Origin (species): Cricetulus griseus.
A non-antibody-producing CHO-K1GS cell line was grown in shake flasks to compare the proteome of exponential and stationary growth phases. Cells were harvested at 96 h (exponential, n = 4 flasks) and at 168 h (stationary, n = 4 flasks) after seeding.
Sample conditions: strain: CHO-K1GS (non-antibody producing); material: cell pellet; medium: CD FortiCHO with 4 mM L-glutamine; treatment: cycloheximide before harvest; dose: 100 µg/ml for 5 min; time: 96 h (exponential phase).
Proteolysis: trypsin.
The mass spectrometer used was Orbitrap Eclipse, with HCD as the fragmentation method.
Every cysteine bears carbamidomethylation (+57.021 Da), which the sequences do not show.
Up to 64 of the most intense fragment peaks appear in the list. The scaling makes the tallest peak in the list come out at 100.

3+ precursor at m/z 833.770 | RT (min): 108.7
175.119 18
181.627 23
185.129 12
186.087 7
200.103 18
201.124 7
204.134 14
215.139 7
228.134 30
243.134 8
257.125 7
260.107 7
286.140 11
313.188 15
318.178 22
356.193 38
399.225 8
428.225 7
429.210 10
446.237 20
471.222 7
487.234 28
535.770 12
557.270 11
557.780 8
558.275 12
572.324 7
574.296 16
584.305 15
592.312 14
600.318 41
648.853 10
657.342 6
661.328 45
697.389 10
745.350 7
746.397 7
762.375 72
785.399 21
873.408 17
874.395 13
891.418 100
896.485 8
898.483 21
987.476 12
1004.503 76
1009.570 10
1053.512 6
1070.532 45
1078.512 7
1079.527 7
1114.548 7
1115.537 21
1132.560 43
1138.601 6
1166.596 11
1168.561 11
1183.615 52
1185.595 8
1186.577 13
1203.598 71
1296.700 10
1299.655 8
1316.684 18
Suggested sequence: VQQMIGQIDGLIAQLETSQQNGK - very strong
PTMs: none; Molecular formula: C105H179N31O37S; Theoretical neutral mass: 2498.2799 Da; Explained intensity: 86%; Backbone bonds with an ion: 19 of 22; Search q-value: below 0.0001; Observed mass: 2498.288 Da; Order not fixed by the main ion series: V1-Q2, D9-G10, G22-K23
Fragment annotation:
175.119 18 unassigned
181.627 23 unassigned
185.129 12 int(IA)
186.087 7 int(GQ)
200.103 18 int(AQ)
201.124 7 unassigned
204.134 14 y2
215.139 7 int(LE-CO)
228.134 30 b2
243.134 8 int(LE)
257.125 7 int(QQ)
260.107 7 int(QM)
286.140 11 int(IDG)
313.188 15 int(IAQ)
318.178 22 y3
356.193 38 b3
399.225 8 int(IDGL)
428.225 7 y4-H2O
429.210 10 y4-NH3
446.237 20 y4
471.222 7 unassigned
487.234 28 b4
535.770 12 unassigned
557.270 11 y5-NH3
557.780 8 y10-H2O++
558.275 12 y10-NH3++
572.324 7 a5
574.296 16 y5
584.305 15 unassigned
592.312 14 unassigned
600.318 41 b5
648.853 10 unassigned
657.342 6 b6
661.328 45 y6
697.389 10 unassigned
745.350 7 y7-NH3
746.397 7 unassigned
762.375 72 y7
785.399 21 b7
873.408 17 y8-H2O
874.395 13 y8-NH3
891.418 100 y8
896.485 8 unassigned
898.483 21 b8
987.476 12 y9-NH3
1004.503 76 y9
1009.570 10 unassigned
1053.512 6 b10-NH3
1070.532 45 b10
1078.512 7 unassigned
1079.527 7 unassigned
1114.548 7 y10-H2O
1115.537 21 y10-NH3
1132.560 43 y10
1138.601 6 unassigned
1166.596 11 b11-NH3
1168.561 11 unassigned
1183.615 52 b11
1185.595 8 y11-H2O
1186.577 13 y11-NH3
1203.598 71 y11
1296.700 10 b12
1299.655 8 y12-NH3
1316.684 18 y12